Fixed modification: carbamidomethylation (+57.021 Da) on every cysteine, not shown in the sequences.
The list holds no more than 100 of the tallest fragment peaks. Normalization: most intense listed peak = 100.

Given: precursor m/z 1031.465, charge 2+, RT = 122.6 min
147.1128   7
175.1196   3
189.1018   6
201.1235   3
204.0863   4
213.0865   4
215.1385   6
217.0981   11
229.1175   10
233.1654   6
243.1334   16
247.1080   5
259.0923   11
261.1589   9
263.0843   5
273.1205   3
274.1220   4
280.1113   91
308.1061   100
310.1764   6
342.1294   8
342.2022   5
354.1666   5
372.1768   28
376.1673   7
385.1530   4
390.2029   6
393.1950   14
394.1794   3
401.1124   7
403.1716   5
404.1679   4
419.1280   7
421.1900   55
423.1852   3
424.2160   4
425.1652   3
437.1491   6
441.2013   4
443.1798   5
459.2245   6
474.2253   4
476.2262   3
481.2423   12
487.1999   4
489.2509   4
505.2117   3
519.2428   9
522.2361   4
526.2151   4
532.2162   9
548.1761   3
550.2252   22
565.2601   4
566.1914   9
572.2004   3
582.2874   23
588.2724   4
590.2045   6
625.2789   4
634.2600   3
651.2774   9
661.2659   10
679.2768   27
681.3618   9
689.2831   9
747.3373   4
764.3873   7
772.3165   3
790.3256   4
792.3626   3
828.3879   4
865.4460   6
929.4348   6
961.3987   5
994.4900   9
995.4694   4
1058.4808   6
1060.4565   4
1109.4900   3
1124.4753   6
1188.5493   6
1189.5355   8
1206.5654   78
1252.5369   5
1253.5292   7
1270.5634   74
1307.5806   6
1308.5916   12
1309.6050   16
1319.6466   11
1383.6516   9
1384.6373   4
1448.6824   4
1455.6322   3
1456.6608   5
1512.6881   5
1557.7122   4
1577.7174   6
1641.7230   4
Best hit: CFIEEIPDETM(+15.99)VTGNYK (firm)
Modifications: oxidation on M11
Formula: C89H136N20O32S2
Neutral mass: 2060.915 Da
Residues the ladder does not order: C1-F2, P7-D8
Assignments: y1 (147.1128) | y2 (310.1764) | y3 (424.2160) | y4 (481.2423) | y5 (582.2874) | y6 (681.3618) | y7 (828.3879) | y8 (929.4348) | y9 (1058.4808) | y11 (1270.5634) | y12 (1383.6516) | y13 (1512.6881) | y14 (1641.7230) | b2 (308.1061) | b3 (421.1900) | b4 (550.2252) | b5 (679.2768) | b6 (792.3626) | y5-NH3 (565.2601) | y8-CH4SO (865.4460) | y9-CH4SO (994.4900) | y11-CH4SO (1206.5654) | y11-H2O (1252.5369) | y11-NH3 (1253.5292) | y12-CH4SO (1319.6466) | y13-CH4SO (1448.6824) | b4-H2O (532.2162) | b5-H2O (661.2659) | a2 (280.1113) | a3 (393.1950) | a4 (522.2361) | a5 (651.2774) | int. VT (201.1235) | int. PD (213.0865) | int. IE-CO (215.1385) | int. FI-CO (233.1654) | int. IE (243.1334) | int. EE (259.0923) | int. FI (261.1589) | int. TGN (273.1205) | int. PDE (342.1294) | int. IEE-H2O (354.1666) | int. IEE (372.1768) | int. FIE (390.2029) | int. PDET (443.1798) | int. FIEE (519.2428) | int. PDETM(+15.99)V (689.2831)

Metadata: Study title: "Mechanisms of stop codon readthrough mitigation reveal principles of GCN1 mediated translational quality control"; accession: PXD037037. Species in the dataset: Caenorhabditis elegans and Homo sapiens. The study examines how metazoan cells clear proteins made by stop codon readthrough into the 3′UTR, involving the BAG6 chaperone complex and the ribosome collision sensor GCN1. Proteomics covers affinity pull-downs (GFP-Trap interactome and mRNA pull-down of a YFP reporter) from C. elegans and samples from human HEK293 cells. enzyme=trypsin. MS2 spectra: HCD, acquired on Q Exactive HF.